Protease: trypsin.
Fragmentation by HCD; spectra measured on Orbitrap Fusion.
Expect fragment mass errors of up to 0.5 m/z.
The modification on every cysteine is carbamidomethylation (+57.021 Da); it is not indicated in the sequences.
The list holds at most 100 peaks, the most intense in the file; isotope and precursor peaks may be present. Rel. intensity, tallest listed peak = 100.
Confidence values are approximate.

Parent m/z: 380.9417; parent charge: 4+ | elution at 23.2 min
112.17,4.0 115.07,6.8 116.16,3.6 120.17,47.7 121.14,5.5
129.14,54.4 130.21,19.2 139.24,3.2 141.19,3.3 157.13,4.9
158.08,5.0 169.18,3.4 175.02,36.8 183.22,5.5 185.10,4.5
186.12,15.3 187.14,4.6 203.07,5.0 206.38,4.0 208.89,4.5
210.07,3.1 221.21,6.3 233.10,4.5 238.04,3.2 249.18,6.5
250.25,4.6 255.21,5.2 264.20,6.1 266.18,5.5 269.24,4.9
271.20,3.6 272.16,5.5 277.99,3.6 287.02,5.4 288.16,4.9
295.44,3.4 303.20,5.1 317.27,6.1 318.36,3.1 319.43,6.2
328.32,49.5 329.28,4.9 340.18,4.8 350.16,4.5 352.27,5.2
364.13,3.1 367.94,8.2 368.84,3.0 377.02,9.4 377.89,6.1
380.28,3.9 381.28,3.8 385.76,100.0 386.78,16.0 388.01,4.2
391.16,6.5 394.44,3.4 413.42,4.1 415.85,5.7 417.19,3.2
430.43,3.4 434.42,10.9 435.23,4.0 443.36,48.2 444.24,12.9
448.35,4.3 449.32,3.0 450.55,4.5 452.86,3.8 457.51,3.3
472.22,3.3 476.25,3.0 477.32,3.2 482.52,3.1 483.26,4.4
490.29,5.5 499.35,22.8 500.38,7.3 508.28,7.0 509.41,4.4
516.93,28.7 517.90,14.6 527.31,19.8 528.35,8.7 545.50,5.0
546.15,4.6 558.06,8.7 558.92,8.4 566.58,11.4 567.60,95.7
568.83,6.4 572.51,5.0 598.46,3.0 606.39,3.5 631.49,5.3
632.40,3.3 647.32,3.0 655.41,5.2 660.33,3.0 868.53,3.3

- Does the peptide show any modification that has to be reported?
  None.

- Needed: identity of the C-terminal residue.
  Arginine (R)

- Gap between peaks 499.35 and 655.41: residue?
  A residue mass of 156.10, that of arginine (R), matches the observed gap of 156.06.

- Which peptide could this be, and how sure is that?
  DSGKTFDDRPNIR
ID confidence: 99%

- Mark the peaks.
    385.76 y6^2
  567.60 y9^2
  328.32 y5^2
  443.36 y7^2
  120.17 immonium F
  175.02 y1 or a2
  516.93 y8^2
  499.35 y4
  500.38 y4+i
  655.41 y5
  203.07 b2